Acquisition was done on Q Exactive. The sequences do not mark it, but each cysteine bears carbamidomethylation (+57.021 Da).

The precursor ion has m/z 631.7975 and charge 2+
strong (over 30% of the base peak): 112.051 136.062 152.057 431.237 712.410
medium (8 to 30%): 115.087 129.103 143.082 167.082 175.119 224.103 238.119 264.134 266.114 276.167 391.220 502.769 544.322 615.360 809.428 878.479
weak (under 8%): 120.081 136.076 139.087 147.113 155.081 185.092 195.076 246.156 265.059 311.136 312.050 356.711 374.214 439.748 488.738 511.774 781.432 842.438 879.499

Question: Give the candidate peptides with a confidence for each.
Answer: AASGPS(ph)PALGGAAR 99%

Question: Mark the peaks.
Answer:
115.09 a2
143.08 b2
175.12 y1
246.16 y2
356.71 y8 2+
374.21 y4
391.22 y9-H3PO4 2+
431.24 y5
439.75 y10-H3PO4 2+
488.74 y10 2+
511.77 y12-H3PO4 2+
544.32 y6
615.36 y7
712.41 y8
781.43 y9-H3PO4
878.48 y10-H3PO4